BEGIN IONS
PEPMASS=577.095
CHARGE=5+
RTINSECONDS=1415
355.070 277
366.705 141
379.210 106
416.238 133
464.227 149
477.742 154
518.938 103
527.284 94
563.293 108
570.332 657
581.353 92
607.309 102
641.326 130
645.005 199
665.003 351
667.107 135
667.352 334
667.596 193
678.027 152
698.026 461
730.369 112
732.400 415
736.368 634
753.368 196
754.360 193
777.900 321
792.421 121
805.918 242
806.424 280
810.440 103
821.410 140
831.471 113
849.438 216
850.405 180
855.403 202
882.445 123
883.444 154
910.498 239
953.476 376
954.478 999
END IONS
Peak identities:
y7 732.400
y7++ 366.705
y8 831.471
y8++ 416.238
y15++ 777.900
y15+++ 518.938
y18+++ 645.005
y19+++ 678.027
b5 607.309
b7 850.405
Matches:
* DTYKVDQVIQHPTFGTGYVSAVRGDK - 0.60
Measured neutral mass: 2880.439 Da

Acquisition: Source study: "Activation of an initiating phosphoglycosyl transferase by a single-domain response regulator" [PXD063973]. The sample originates from Myxococcus xanthus DK 1622. The study asks how the phosphorylated single-domain response regulator EpsW activates exopolysaccharide biosynthesis in Myxococcus xanthus. It compares whole-cell proteomes of an epsW deletion mutant and wild type, and uses MiniTurbo proximity labelling (mTurbo-EpsW versus an sfGFP-mTurbo control) in wild type, difE and difD difG mutant backgrounds to find EpsW interaction partners. Conditions of this sample: strain: DK1622 background; material: cells. Proteins were proteolysed with trypsin. Setup: Orbitrap Exploris 480, HCD.